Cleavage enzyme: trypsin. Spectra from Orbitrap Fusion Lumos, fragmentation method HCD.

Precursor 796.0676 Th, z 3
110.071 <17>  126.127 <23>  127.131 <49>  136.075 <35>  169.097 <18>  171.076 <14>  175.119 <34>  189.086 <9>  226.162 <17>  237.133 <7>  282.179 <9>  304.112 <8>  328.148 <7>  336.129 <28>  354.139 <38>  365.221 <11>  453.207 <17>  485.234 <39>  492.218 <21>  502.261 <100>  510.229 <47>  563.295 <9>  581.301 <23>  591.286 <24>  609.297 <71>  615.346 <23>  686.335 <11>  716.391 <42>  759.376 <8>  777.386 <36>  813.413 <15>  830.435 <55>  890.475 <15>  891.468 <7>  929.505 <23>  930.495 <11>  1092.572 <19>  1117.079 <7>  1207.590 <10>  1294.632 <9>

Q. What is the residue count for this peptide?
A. The peptide is 22 residues long.

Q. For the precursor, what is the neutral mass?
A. That works out to 2385.181 Da: (m/z − 1.00728) × 3.

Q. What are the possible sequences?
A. ESHVGVPALTSTDYVNTIPTER [0.99]

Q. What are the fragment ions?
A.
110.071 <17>[H immonium]  126.127 <23>[?]  127.131 <49>[?]  136.075 <35>[Y immonium]  169.097 <18>[internal-PA]  171.076 <14>[?]  175.119 <34>[y1]  189.086 <9>[a2]  226.162 <17>[?]  237.133 <7>[internal-HV]  282.179 <9>[internal-PAL]  304.112 <8>[internal-STD]  328.148 <7>[internal-PTE]  336.129 <28>[b3-H2O]  354.139 <38>[b3]  365.221 <11>[?]  453.207 <17>[b4]  485.234 <39>[y4-NH3]  492.218 <21>[b5-H2O]  502.261 <100>[y4]  510.229 <47>[b5]  563.295 <9>[?]  581.301 <23>[b12-H2O 2+]  591.286 <24>[b6-H2O]  609.297 <71>[b6]  615.346 <23>[y5]  686.335 <11>[?]  716.391 <42>[y6]  759.376 <8>[b8-H2O]  777.386 <36>[b8]  813.413 <15>[y7-NH3]  830.435 <55>[y7]  890.475 <15>[b9]  891.468 <7>[?]  929.505 <23>[y8]  930.495 <11>[?]  1092.572 <19>[y9]  1117.079 <7>[?]  1207.590 <10>[y10]  1294.632 <9>[b13]

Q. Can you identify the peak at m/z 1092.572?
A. The peak at m/z 1092.572 belongs to y9, i.e. the last 9 residues (YVNTIPTER), charge 1+.